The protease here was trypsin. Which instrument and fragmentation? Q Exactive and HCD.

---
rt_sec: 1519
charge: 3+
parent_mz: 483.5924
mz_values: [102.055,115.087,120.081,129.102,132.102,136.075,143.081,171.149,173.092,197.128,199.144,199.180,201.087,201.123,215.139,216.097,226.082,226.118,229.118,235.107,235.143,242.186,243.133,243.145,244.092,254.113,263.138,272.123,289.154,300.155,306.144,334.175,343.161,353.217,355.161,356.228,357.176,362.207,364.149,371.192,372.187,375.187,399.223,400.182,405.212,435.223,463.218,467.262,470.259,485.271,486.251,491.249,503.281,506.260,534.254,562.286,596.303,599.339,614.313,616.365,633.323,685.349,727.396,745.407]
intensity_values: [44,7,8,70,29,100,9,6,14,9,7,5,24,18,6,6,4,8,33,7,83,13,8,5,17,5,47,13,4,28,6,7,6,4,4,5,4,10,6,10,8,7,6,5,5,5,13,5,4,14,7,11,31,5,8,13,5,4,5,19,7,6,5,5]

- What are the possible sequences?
  YVVEAAAEIKNEI, probability 0.99

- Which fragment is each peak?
  - 102.055: imm. E
- 115.087: AA-CO internal
- 132.102: y1
- 136.075: imm. Y
- 143.081: AA internal
- 171.149: VV-CO internal
- 173.092: EA-CO internal
- 199.144: VV internal
- 201.087: EA internal
- 201.123: VE-CO internal
- 216.097: NE-CO internal
- 226.082: NE-H2O internal
- 229.118: VE internal
- 235.143: a2
- 242.186: IK internal
- 243.133: y2-H2O
- 243.145: KN internal
- 244.092: NE internal
- 254.113: EAA-H2O internal
- 263.138: b2
- 272.123: EAA internal
- 300.155: VEA internal
- 343.161: EAAA internal
- 356.228: IKN internal
- 357.176: y3-H2O
- 362.207: b3
- 371.192: VEAA internal
- 372.187: KNE internal
- 375.187: y3
- 399.223: VVEA internal
- 485.271: y4-H2O
- 486.251: y4-NH3
- 491.249: b4
- 503.281: y4
- 562.286: b5
- 599.339: y5-NH3
- 616.365: y5
- 633.323: b6
- 727.396: y6-H2O
- 745.407: y6

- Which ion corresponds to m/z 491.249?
  The annotation at m/z 491.249 is b4, which stands for the first 4 residues (YVVE), charge 1+.

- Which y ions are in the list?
  y1, y3, y4, y5 and y6.